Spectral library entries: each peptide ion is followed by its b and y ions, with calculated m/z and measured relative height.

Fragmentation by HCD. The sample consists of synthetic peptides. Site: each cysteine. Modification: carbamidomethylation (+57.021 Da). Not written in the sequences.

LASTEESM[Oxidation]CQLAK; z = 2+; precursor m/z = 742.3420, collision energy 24
<pre>
147.113, Intensität 38 y1
185.128, Intensität 70 b2
218.150, Intensität 60 y2
272.160, Intensität 30 b3
331.234, Intensität 29 y3
373.208, Intensität 7 b4
427.199, Intensität 2 y7^2
459.293, Intensität 12 y4
491.720, Intensität 3 y8^2
502.251, Intensität 20 b5
556.242, Intensität 17 y9^2
606.765, Intensität 34 y10^2
619.323, Intensität 31 y5
631.293, Intensität 16 b6
650.281, Intensität 100 y11^2
685.800, Intensität 26 y12^2
718.325, Intensität 6 b7
766.359, Intensität 26 y6
853.391, Intensität 91 y7
865.361, Intensität 4 b8
982.433, Intensität 94 y8
1025.391, Intensität 2 b9
1111.476, Intensität 58 y9
1153.450, Intensität 12 b10
1212.524, Intensität 33 y10
1266.534, Intensität 12 b11
1299.556, Intensität 51 y11
1337.571, Intensität 8 b12
1370.593, Intensität 7 y12
</pre>

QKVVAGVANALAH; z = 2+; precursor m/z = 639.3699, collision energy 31
<pre>
156.077, Intensität 100 y1
227.114, Intensität 56 y2
257.161, Intensität 22 b2
340.198, Intensität 23 y3
356.229, Intensität 79 b3
411.235, Intensität 12 y4
434.256, Intensität 1 b9^2
455.298, Intensität 14 b4
461.759, Intensität 1 y10^2
469.775, Intensität 3 b10^2
525.278, Intensität 16 y5
526.335, Intensität 8 b5
561.835, Intensität 1 b12^2
575.341, Intensität 14 y12^2
596.315, Intensität 36 y6
695.383, Intensität 10 y7
752.405, Intensität 73 y8
823.442, Intensität 86 y9
867.505, Intensität 2 b9
922.510, Intensität 81 y10
938.542, Intensität 4 b10
1021.579, Intensität 61 y11
1051.626, Intensität 3 b11
1122.663, Intensität 6 b12
</pre>

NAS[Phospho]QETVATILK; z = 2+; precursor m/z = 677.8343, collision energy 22
<pre>
147.113, Intensität 63 y1
186.087, Intensität 65 b2
260.197, Intensität 42 y2
353.086, Intensität 19 b3
373.281, Intensität 30 y3
474.329, Intensität 47 y4
481.144, Intensität 11 b4
501.795, Intensität 12 y9^2
545.366, Intensität 100 y5
610.187, Intensität 27 b5
644.434, Intensität 38 y6
711.234, Intensität 9 b6
745.482, Intensität 82 y7
810.303, Intensität 14 b7
874.524, Intensität 73 y8
881.340, Intensität 12 b8
1002.583, Intensität 68 y9
1095.472, Intensität 13 b10
1169.581, Intensität 79 y10
</pre>

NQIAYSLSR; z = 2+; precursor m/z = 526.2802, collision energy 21
<pre>
175.119, Intensität 1 y1
243.109, Intensität 89 b2
262.151, Intensität 5 y2
356.193, Intensität 44 b3
375.235, Intensität 4 y3
405.229, Intensität 1 y7^2
427.230, Intensität 16 b4
462.267, Intensität 19 y4
469.259, Intensität 4 y8^2
590.293, Intensität 5 b5
625.330, Intensität 38 y5
677.325, Intensität 1 b6
696.367, Intensität 100 y6
809.452, Intensität 100 y7
</pre>